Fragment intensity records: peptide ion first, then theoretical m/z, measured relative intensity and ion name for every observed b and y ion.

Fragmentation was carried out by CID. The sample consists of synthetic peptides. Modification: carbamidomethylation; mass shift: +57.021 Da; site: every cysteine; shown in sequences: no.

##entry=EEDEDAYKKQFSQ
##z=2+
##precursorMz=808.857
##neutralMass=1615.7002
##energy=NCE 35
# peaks
1. 234.108 | 48 (y2)
2. 259.092 | 32 (b2)
3. 374.119 | 127 (b3)
4. 381.177 | 95 (y3)
5. 383.216 | 16 (y6 2+)
6. 464.748 | 48 (y7 2+)
7. 500.267 | 222 (y8 2+)
8. 503.162 | 48 (b4)
9. 509.235 | 95 (y4)
10. 554.743 | 222 (b9 2+)
11. 557.780 | 222 (y9 2+)
12. 618.189 | 127 (b5)
13. 622.301 | 999 (y10 2+)
14. 637.330 | 555 (y5)
15. 679.815 | 619 (y11 2+)
16. 689.226 | 159 (b6)
17. 692.307 | 127 (b11 2+)
18. 735.823 | 904 (b12 2+)
19. 744.336 | 888 (y12 2+)
20. 765.425 | 714 (y6)
21. 852.289 | 143 (b7)
22. 928.489 | 555 (y7)
23. 980.384 | 48 (b8)
24. 999.526 | 682 (y8)
25. 1108.479 | 238 (b9)
26. 1114.553 | 317 (y9)
27. 1236.538 | 159 (b10)
28. 1243.595 | 48 (y10)
29. 1358.622 | 32 (y11)
30. 1383.606 | 174 (b11)
31. 1470.638 | 111 (b12)
$$$$

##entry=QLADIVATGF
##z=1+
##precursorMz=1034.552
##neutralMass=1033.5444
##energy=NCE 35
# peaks
1. 313.187 | 20 (b3)
2. 395.193 | 50 (y4)
3. 428.214 | 90 (b4)
4. 494.261 | 130 (y5)
5. 541.298 | 230 (b5)
6. 607.345 | 70 (y6)
7. 640.366 | 589 (b6)
8. 711.404 | 539 (b7)
9. 722.372 | 40 (y7)
10. 793.409 | 70 (y8)
11. 812.451 | 999 (b8)
12. 869.473 | 599 (b9)
$$$$

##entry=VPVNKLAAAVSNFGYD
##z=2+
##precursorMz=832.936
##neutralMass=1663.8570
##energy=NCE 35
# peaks
1. 296.197 | 20 (b3)
2. 297.108 | 40 (y2)
3. 354.130 | 20 (y3)
4. 410.240 | 30 (b4)
5. 482.303 | 20 (b10 2+)
6. 501.198 | 130 (y4)
7. 525.819 | 10 (b11 2+)
8. 538.335 | 60 (b5)
9. 582.840 | 10 (b12 2+)
10. 615.241 | 60 (y5)
11. 628.320 | 20 (y12 2+)
12. 651.419 | 150 (b6)
13. 656.375 | 110 (b13 2+)
14. 685.341 | 70 (y13 2+)
15. 702.273 | 549 (y6)
16. 722.456 | 330 (b7)
17. 734.875 | 20 (y14 2+)
18. 766.417 | 260 (b15 2+)
19. 783.402 | 160 (y15 2+)
20. 793.493 | 350 (b8)
21. 801.341 | 310 (y7)
22. 864.530 | 340 (b9)
23. 872.378 | 180 (y8)
24. 943.416 | 190 (y9)
25. 963.599 | 999 (b10)
26. 1014.453 | 90 (y10)
27. 1050.631 | 70 (b11)
28. 1127.537 | 50 (y11)
29. 1164.674 | 80 (b12)
30. 1255.632 | 20 (y12)
31. 1311.742 | 40 (b13)
32. 1368.763 | 30 (b14)
33. 1369.675 | 60 (y13)
34. 1468.743 | 20 (y14)
$$$$

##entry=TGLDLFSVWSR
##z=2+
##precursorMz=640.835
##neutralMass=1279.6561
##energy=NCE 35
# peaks
1. 262.151 | 100 (y2)
2. 272.160 | 50 (b3)
3. 387.187 | 150 (b4)
4. 447.745 | 10 (y7 2+)
5. 448.230 | 999 (y3)
6. 500.271 | 240 (b5)
7. 505.259 | 120 (y8 2+)
8. 547.299 | 360 (y4)
9. 561.801 | 130 (y9 2+)
10. 590.311 | 30 (y10 2+)
11. 634.331 | 500 (y5)
12. 647.340 | 30 (b6)
13. 734.372 | 110 (b7)
14. 781.399 | 719 (y6)
15. 833.440 | 320 (b8)
16. 894.483 | 190 (y7)
17. 1009.510 | 270 (y8)
18. 1019.520 | 80 (b9)
19. 1106.552 | 40 (b10)
20. 1122.594 | 20 (y9)
$$$$

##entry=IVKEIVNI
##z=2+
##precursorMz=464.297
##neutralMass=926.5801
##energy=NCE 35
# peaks
1. 132.102 | 20 (y1)
2. 213.160 | 220 (b2)
3. 246.145 | 340 (y2)
4. 341.255 | 80 (b3)
5. 341.729 | 40 (b6 2+)
6. 345.213 | 150 (y3)
7. 398.750 | 999 (b7 2+)
8. 407.755 | 330 (y7 2+)
9. 458.297 | 20 (y4)
10. 470.297 | 30 (b4)
11. 583.381 | 180 (b5)
12. 587.340 | 40 (y5)
13. 682.450 | 500 (b6)
14. 715.435 | 729 (y6)
15. 796.493 | 579 (b7)
16. 814.503 | 90 (y7)
$$$$

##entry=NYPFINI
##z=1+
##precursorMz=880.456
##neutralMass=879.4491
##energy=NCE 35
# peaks
1. 359.229 | 40 (y3)
2. 375.166 | 20 (b3)
3. 506.297 | 20 (y4)
4. 522.235 | 30 (b4)
5. 603.350 | 999 (y5)
6. 635.319 | 340 (b5)
7. 749.362 | 190 (b6)
8. 766.413 | 30 (y6)
$$$$

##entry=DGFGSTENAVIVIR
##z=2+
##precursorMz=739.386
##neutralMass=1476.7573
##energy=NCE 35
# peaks
1. 288.203 | 240 (y2)
2. 320.124 | 114 (b3)
3. 377.146 | 190 (b4)
4. 387.271 | 847 (y3)
5. 457.277 | 38 (y8 2+)
6. 464.178 | 164 (b5)
7. 500.355 | 999 (y4)
8. 507.801 | 51 (y9 2+)
9. 551.317 | 89 (y10 2+)
10. 565.225 | 177 (b6)
11. 579.828 | 139 (y11 2+)
12. 599.424 | 531 (y5)
13. 653.362 | 468 (y12 2+)
14. 670.461 | 557 (y6)
15. 681.872 | 202 (y13 2+)
16. 694.268 | 468 (b7)
17. 784.504 | 582 (y7)
18. 808.311 | 177 (b8)
19. 879.348 | 164 (b9)
20. 913.547 | 936 (y8)
21. 978.416 | 392 (b10)
22. 1014.594 | 658 (y9)
23. 1091.500 | 455 (b11)
24. 1101.626 | 379 (y10)
25. 1158.648 | 658 (y11)
26. 1190.569 | 190 (b12)
27. 1303.653 | 164 (b13)
28. 1305.716 | 13 (y12)
$$$$

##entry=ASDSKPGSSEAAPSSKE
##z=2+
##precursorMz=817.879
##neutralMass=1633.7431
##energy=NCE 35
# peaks
1. 276.155 | 20 (y2)
2. 361.135 | 90 (b4)
3. 363.187 | 30 (y3)
4. 450.219 | 20 (y4)
5. 453.214 | 10 (y9 2+)
6. 489.230 | 60 (b5)
7. 547.272 | 400 (y5)
8. 573.767 | 80 (y12 2+)
9. 586.283 | 10 (b6)
10. 618.309 | 90 (y6)
11. 637.815 | 60 (y13 2+)
12. 680.305 | 10 (b15 2+)
13. 681.331 | 300 (y14 2+)
14. 689.346 | 80 (y7)
15. 730.337 | 40 (b8)
16. 738.844 | 80 (y15 2+)
17. 744.352 | 110 (b16 2+)
18. 782.360 | 30 (y16 2+)
19. 905.421 | 50 (y9)
20. 946.411 | 40 (b10)
21. 992.453 | 20 (y10)
22. 1017.448 | 80 (b11)
23. 1049.475 | 30 (y11)
24. 1088.485 | 340 (b12)
25. 1146.527 | 999 (y12)
26. 1185.538 | 10 (b13)
27. 1272.570 | 20 (b14)
28. 1274.622 | 20 (y13)
29. 1359.602 | 30 (b15)
30. 1361.654 | 10 (y14)
$$$$

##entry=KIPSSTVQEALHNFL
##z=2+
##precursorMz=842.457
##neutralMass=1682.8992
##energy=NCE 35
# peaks
1. 242.186 | 10 (b2)
2. 357.213 | 30 (b7 2+)
3. 393.213 | 20 (y3)
4. 426.271 | 10 (b4)
5. 486.251 | 20 (y8 2+)
6. 513.303 | 40 (b5)
7. 521.282 | 10 (b10 2+)
8. 530.272 | 130 (y4)
9. 535.785 | 10 (y9 2+)
10. 577.824 | 10 (b11 2+)
11. 586.309 | 20 (y10 2+)
12. 614.351 | 50 (b6)
13. 643.356 | 80 (y5)
14. 646.354 | 100 (b12 2+)
15. 673.341 | 20 (y12 2+)
16. 703.375 | 130 (b13 2+)
17. 713.419 | 250 (b7)
18. 714.393 | 120 (y6)
19. 721.867 | 999 (y13 2+)
20. 776.910 | 649 (b14 2+)
21. 778.409 | 230 (y14 2+)
22. 970.520 | 70 (b9)
23. 971.495 | 90 (y8)
24. 1041.557 | 90 (b10)
25. 1070.563 | 50 (y9)
26. 1154.642 | 170 (b11)
27. 1171.611 | 40 (y10)
28. 1258.643 | 40 (y11)
29. 1291.700 | 80 (b12)
30. 1345.675 | 20 (y12)
31. 1442.727 | 350 (y13)
32. 1555.812 | 20 (y14)
$$$$

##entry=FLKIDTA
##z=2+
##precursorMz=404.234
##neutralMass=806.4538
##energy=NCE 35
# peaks
1. 191.103 | 50 (y2)
2. 261.160 | 320 (b2)
3. 306.130 | 30 (y3)
4. 330.700 | 10 (y6 2+)
5. 359.710 | 140 (b6 2+)
6. 389.255 | 40 (b3)
7. 419.214 | 20 (y4)
8. 502.339 | 30 (b4)
9. 547.309 | 999 (y5)
10. 617.366 | 90 (b5)
11. 660.393 | 100 (y6)
12. 718.413 | 190 (b6)
$$$$

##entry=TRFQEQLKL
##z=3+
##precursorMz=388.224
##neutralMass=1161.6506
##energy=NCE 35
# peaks
1. 129.582 | 190 (b2 2+)
2. 132.102 | 180 (y1)
3. 203.116 | 20 (b3 2+)
4. 251.173 | 80 (y4 2+)
5. 258.156 | 320 (b2)
6. 260.197 | 140 (y2)
7. 267.145 | 180 (b4 2+)
8. 315.695 | 80 (y5 2+)
9. 331.666 | 589 (b5 2+)
10. 373.281 | 809 (y3)
11. 379.724 | 340 (y6 2+)
12. 395.696 | 60 (b6 2+)
13. 405.224 | 100 (b3)
14. 452.238 | 100 (b7 2+)
15. 453.258 | 350 (y7 2+)
16. 501.340 | 410 (y4)
17. 516.285 | 999 (b8 2+)
18. 531.309 | 20 (y8 2+)
19. 533.283 | 200 (b4)
20. 630.382 | 170 (y5)
21. 662.326 | 90 (b5)
22. 790.384 | 20 (b6)
23. 903.468 | 110 (b7)
$$$$

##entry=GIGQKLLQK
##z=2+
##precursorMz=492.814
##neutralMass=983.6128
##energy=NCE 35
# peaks
1. 147.113 | 50 (y1)
2. 171.113 | 80 (b2)
3. 228.134 | 20 (b3)
4. 242.648 | 20 (b5 2+)
5. 275.171 | 60 (y2)
6. 356.193 | 40 (b4)
7. 379.250 | 20 (y6 2+)
8. 388.255 | 130 (y3)
9. 407.761 | 999 (y7 2+)
10. 464.303 | 80 (y8 2+)
11. 484.288 | 210 (b5)
12. 501.340 | 140 (y4)
13. 597.372 | 90 (b6)
14. 629.434 | 220 (y5)
15. 710.456 | 220 (b7)
16. 757.493 | 40 (y6)
17. 814.515 | 490 (y7)
18. 838.515 | 310 (b8)
$$$$